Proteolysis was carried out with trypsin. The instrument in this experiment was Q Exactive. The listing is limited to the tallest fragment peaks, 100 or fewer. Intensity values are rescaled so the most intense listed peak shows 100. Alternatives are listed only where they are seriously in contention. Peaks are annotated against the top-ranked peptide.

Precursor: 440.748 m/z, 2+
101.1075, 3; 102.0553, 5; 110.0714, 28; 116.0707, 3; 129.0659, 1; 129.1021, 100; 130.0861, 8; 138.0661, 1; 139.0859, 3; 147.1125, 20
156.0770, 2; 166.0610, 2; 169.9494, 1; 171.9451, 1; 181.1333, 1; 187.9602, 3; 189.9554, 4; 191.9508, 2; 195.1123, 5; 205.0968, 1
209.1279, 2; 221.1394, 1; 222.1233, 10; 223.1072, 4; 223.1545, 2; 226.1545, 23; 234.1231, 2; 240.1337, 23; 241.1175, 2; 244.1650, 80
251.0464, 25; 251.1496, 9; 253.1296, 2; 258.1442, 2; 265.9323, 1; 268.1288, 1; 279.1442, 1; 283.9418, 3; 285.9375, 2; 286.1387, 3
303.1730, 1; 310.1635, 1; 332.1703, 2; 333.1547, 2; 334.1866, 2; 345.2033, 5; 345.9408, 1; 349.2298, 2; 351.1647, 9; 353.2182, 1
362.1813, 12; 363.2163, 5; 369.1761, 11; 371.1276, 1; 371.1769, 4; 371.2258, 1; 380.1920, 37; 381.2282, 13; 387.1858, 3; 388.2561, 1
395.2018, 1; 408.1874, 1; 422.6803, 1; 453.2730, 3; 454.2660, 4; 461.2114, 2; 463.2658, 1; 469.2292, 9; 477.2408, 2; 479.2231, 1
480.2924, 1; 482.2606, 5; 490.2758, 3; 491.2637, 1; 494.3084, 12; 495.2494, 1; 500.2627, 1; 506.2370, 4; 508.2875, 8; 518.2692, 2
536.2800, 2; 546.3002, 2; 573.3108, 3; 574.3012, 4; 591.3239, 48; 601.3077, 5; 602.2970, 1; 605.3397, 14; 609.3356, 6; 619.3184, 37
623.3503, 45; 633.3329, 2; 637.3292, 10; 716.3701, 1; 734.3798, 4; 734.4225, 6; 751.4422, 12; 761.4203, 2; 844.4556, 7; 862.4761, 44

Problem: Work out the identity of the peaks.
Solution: 147.1125 = y1 | 244.1650 = y2 | 381.2282 = y3 | 494.3084 = y4 | 623.3503 = y5 | 751.4422 = y6 | 258.1442 = b2 | 387.1858 = b3 | 637.3292 = b5 | 734.3798 = b6 | 129.1021 = y1-H2O | 130.0861 = y1-NH3 | 226.1545 = y2-H2O | 605.3397 = y5-H2O | 303.1730 = y5-H2O++ | 734.4225 = y6-NH3 | 240.1337 = b2-H2O | 241.1175 = b2-NH3 | 369.1761 = b3-H2O | 482.2606 = b4-H2O | 619.3184 = b5-H2O | 310.1635 = b5-H2O++ | 716.3701 = b6-H2O | 102.0553 = a1 | 609.3356 = a5 | 223.1545 = LH-CO internal | 251.1496 = LH internal | 353.2182 = KEL-H2O internal | 362.1813 = ELH-H2O internal | 371.2258 = KEL internal | 380.1920 = ELH internal | 477.2408 = ELHP internal | 508.2875 = KELH internal | 101.1075 = imm(K) | 110.0714 = imm(H)

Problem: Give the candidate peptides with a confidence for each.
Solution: EKELHPK
Estimated confidence: 0.99
Next best: none

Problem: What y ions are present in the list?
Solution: y1, y2, y3, y4, y5 and y6.

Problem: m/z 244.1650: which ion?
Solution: That's y2 at m/z 244.1650, in other words the last 2 residues (PK), charge 1+.

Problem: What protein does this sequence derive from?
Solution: NADH dehydrogenase [ubiquinone] flavoprotein 3, mitochondrial (Ndufv3, Q8BK30), residues 45 to 51.